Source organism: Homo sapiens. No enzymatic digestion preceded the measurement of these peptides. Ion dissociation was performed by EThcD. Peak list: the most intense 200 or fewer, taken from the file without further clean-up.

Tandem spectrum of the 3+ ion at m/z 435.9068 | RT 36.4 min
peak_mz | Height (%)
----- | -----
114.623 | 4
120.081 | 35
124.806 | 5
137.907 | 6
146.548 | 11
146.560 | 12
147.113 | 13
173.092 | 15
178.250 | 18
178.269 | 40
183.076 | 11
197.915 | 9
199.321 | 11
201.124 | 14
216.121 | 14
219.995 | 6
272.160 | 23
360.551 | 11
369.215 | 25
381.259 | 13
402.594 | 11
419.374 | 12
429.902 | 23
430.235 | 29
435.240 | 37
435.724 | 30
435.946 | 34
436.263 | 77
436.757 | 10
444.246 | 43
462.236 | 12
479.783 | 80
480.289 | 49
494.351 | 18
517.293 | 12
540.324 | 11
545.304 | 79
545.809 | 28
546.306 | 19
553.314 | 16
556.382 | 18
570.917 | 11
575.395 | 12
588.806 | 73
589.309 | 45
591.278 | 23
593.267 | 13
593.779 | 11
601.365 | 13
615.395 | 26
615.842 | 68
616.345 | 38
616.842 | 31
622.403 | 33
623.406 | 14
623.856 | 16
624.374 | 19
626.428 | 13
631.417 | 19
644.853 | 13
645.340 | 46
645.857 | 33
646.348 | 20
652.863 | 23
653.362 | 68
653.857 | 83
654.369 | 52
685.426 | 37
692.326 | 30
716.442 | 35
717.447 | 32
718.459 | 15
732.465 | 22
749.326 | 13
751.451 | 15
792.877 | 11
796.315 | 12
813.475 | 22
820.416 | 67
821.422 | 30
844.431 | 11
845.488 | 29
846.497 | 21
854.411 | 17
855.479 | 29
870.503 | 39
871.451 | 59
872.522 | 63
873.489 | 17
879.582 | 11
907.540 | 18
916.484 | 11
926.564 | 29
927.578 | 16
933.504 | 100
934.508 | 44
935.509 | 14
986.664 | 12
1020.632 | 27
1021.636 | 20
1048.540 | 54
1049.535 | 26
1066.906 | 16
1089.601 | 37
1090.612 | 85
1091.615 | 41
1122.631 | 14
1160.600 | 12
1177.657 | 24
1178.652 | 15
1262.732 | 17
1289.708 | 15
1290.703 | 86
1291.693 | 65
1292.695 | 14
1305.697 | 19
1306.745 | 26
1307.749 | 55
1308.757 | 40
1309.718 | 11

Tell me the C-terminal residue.
Residue: lysine (K).

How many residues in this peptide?
Residues: 11.

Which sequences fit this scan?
{"EAFPETKLDKK": "99%"}

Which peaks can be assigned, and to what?
c(8) = 933.50; z(9)+1 = 1090.61; y(8)^2+ = 479.78; z(9)^2+ = 545.30; c(10)^2+ = 588.81; c(7) = 820.42; c(9) = 1048.54; y(8)^2+ isotope = 480.29; c(10)^2+ isotope = 589.31; c(8) isotope = 934.51; z(9)+1 isotope = 1091.62; z(9) = 1089.60; z(6) = 716.44; imm F = 120.08; z(6)+1 = 717.45; c(6) = 692.33; c(7) isotope = 821.42; prec-17^3+ = 430.24; z(7) = 845.49; z(9)^2+ isotope = 545.81; z(5) = 615.40; c(9) isotope = 1049.54; y(9)^3+ = 369.22; c(5) = 591.28; prec-18^3+ = 429.90; y(6) = 732.47; z(7)+1 = 846.50; prec = 1305.70; z(9)^2+ 2nd isotope = 546.31; y(5) = 631.42; y(9)^2+ = 553.31; a(2) = 173.09; c(8) 2nd isotope = 935.51; y(1) = 147.11; c(4) = 462.24; b(2)-18 = 183.08; b(8) = 916.48